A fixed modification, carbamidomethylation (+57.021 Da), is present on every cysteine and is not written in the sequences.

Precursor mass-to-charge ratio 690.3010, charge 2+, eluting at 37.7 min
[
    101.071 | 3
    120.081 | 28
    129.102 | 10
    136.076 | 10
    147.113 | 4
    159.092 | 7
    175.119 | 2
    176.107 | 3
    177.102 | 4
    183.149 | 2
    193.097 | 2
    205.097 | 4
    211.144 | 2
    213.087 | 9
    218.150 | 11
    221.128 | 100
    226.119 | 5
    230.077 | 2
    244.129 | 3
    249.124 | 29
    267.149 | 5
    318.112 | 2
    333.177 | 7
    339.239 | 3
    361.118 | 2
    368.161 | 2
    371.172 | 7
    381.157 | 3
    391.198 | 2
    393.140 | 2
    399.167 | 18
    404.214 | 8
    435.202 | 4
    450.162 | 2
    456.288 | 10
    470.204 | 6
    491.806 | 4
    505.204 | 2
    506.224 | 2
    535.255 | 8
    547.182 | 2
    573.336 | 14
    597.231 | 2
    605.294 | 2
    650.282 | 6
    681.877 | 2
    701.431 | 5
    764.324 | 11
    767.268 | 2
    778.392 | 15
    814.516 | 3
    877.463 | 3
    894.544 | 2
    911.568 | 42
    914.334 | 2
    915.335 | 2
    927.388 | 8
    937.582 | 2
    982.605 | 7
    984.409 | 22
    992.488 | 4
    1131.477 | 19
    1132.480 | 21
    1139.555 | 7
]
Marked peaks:
120.081: immonium F
129.102: y1-H2O+
136.076: immonium Y
147.113: y1+
177.102: FG-CO internal
205.097: FG internal
218.150: y2+
221.128: a2+
230.077: ND internal
249.124: b2+
318.112: DMA internal
333.177: y3+
361.118: NDM internal
368.161: FGY internal
393.140: YND internal
404.214: y4+
435.202: b4-H2O+
450.162: GYND internal
535.255: y5+
650.282: y6+
764.324: y7+
927.388: y8+
984.409: y9+
1131.477: y10+
1132.480: y10+ isotope
Peptide call: TFFGYNDMADAK (prob. 99%)
PTMs: none
Precursor mass error: +0.8 ppm
Share of listed intensity explained: 60%
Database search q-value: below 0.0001
Measured neutral mass: 1378.587 Da

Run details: Sampled organism(s): Prevotella intermedia ATCC 25611 = DSM 20706. Sample conditions: strain: ATCC 25611. The protease used was trypsin. The spectra were recorded on Orbitrap Fusion Lumos.